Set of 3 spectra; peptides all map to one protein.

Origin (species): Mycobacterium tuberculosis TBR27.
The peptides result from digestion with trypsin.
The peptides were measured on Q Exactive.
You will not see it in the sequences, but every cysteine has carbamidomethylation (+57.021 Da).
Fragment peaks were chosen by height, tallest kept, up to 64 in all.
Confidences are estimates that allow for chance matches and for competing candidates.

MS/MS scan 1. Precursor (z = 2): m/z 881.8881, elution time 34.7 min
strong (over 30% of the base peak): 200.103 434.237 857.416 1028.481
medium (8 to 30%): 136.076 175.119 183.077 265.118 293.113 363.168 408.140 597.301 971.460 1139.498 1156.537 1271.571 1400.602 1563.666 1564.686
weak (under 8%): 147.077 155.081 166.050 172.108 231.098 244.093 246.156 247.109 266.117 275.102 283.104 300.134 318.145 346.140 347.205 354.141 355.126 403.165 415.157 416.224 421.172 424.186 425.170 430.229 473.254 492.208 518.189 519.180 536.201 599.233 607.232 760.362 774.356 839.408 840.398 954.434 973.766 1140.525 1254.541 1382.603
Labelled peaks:
m/z 175.119: y1+
m/z 246.156: y2+
m/z 347.205: y3+
m/z 434.237: y4+
m/z 597.301: y5+
m/z 760.362: y6+
m/z 857.416: y7+
m/z 971.460: y8+
m/z 1028.481: y9+
m/z 1156.537: y10+
m/z 1271.571: y11+
m/z 1400.602: y12+
m/z 1563.666: y13+
m/z 200.103: b2+
m/z 363.168: b3+
m/z 492.208: b4+
m/z 607.232: b5+
m/z 416.224: y4-H2O+
m/z 839.408: y7-H2O+
m/z 840.398: y7-NH3+
m/z 954.434: y8-NH3+
m/z 1254.541: y11-NH3+
m/z 1382.603: y12-H2O+
m/z 183.077: b2-NH3+
m/z 346.140: b3-NH3+
m/z 172.108: a2+
m/z 244.093: int. DQ
m/z 265.118: int. YE-CO
m/z 275.102: int. YE-H2O
m/z 293.113: int. YE
m/z 300.134: int. QGN
m/z 403.165: int. QYE-H2O
m/z 408.140: int. YED
m/z 415.157: int. DQGN
m/z 421.172: int. QYE
m/z 424.186: int. PYY
m/z 536.201: int. QYED
m/z 136.076: immonium Y
m/z 266.117: int. YE-CO isotope
m/z 1564.686: y13+ isotope
Putative IDs: {"AQYEDQGNPYYSTAR": "99%"}

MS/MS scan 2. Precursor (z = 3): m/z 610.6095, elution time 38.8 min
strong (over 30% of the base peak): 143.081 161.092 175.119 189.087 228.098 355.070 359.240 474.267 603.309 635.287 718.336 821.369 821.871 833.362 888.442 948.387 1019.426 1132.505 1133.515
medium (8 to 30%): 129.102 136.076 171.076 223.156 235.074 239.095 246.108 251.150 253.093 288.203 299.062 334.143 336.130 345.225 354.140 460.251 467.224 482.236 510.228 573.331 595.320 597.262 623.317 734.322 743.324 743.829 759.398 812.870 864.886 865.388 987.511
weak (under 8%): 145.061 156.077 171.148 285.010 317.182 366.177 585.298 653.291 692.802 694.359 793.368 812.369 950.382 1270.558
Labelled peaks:
m/z 175.119: y1+
m/z 288.203: y2+
m/z 359.240: y3+
m/z 474.267: y4+
m/z 603.309: y5+
m/z 718.336: y6+
m/z 833.362: y7+
m/z 948.387: y8+
m/z 1019.426: y9+
m/z 1132.505: y10+
m/z 635.287: y11++
m/z 692.802: y12++
m/z 743.324: y13++
m/z 821.369: y15++
m/z 864.886: y16++
m/z 189.087: b2+
m/z 246.108: b3+
m/z 585.298: y5-H2O+
m/z 734.322: y13-H2O++
m/z 812.369: y15-H2O++
m/z 171.076: b2-H2O+
m/z 228.098: b3-H2O+
m/z 161.092: a2+
m/z 145.061: int. SG
m/z 223.156: int. HL-CO
m/z 251.150: int. HL
m/z 253.093: int. DH
m/z 336.130: int. TDH-H2O
m/z 354.140: int. TDH
m/z 366.177: int. DHL
m/z 467.224: int. TDHL
m/z 743.829: y13++ isotope
m/z 812.870: y15-H2O++ isotope
m/z 821.871: y15++ isotope
m/z 865.388: y16++ isotope
m/z 1133.515: y10+ isotope
Putative IDs: {"TSGVTDHLADDDEDALR": "99%"}

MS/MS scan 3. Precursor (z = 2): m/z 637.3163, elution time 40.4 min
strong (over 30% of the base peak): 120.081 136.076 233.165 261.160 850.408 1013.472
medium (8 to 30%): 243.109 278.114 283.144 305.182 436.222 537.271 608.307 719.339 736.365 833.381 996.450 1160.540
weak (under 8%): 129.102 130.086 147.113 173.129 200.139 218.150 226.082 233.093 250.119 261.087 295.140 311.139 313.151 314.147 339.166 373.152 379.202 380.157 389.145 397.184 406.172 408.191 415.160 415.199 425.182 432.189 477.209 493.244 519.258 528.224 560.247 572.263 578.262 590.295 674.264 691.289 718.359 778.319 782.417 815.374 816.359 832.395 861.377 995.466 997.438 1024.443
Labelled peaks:
m/z 147.113: y1+
m/z 218.150: y2+
m/z 305.182: y3+
m/z 436.222: y4+
m/z 537.271: y5+
m/z 608.307: y6+
m/z 736.365: y7+
m/z 850.408: y8+
m/z 1013.472: y9+
m/z 1160.540: y10+
m/z 261.160: b2+
m/z 129.102: y1-H2O+
m/z 130.086: y1-NH3+
m/z 200.139: y2-H2O+
m/z 519.258: y5-H2O+
m/z 590.295: y6-H2O+
m/z 718.359: y7-H2O+
m/z 832.395: y8-H2O+
m/z 833.381: y8-NH3+
m/z 995.466: y9-H2O+
m/z 996.450: y9-NH3+
m/z 572.263: y10-NH3++
m/z 233.165: a2+
m/z 233.093: int. TM
m/z 243.109: int. NQ
m/z 250.119: int. YN-CO
m/z 278.114: int. YN
m/z 283.144: int. FY-CO
m/z 311.139: int. FY
m/z 314.147: int. NQA
m/z 406.172: int. YNQ
m/z 415.199: int. NQAT
m/z 425.182: int. FYN
m/z 432.189: int. QATM
m/z 477.209: int. YNQA
m/z 120.081: immonium F
m/z 136.076: immonium Y
m/z 997.438: y9-NH3+ isotope
Putative IDs: {"IFYNQATMSAK": "99%"}

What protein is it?
Biotin-dependent 3-methylcrotonyl-coenzyme A carboxylase beta1 subunit (accD1, I6YDK7).

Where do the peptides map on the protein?
IFYNQATMSAK (160-170), TSGVTDHLADDDEDALR (235-251), AQYEDQGNPYYSTAR (477-491).

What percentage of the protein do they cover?
They cover 8% of the protein, 43 of its 529 residues.